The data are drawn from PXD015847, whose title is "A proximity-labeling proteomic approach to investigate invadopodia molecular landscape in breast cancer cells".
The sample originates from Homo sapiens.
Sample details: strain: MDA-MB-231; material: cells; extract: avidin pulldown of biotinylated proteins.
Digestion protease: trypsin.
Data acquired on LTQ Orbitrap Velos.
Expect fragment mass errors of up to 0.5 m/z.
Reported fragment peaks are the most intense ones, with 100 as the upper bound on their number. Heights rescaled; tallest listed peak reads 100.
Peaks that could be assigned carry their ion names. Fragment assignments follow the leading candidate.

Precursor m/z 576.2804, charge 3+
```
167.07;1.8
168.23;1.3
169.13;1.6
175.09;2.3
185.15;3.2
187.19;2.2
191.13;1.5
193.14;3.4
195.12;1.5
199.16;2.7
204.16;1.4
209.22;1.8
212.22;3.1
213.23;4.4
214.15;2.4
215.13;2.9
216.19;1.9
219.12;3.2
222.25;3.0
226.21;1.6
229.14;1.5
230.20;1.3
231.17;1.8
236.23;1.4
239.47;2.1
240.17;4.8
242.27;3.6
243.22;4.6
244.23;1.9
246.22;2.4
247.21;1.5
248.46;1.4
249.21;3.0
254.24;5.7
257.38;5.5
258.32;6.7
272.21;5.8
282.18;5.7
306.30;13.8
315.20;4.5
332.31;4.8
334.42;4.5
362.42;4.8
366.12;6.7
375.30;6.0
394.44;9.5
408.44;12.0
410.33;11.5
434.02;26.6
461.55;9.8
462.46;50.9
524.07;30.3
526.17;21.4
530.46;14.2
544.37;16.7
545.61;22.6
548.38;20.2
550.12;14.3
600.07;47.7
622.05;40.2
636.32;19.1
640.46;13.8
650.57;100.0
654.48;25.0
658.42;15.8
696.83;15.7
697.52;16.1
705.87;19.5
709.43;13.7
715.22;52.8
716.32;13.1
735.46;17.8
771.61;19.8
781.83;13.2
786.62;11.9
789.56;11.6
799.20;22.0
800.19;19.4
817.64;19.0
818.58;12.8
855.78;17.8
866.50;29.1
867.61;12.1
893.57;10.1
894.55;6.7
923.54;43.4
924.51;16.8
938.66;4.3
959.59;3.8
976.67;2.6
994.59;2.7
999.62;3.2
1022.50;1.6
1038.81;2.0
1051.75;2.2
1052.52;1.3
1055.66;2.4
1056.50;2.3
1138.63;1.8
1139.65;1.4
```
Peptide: unidentified
Precursor neutral mass: 1725.819 Da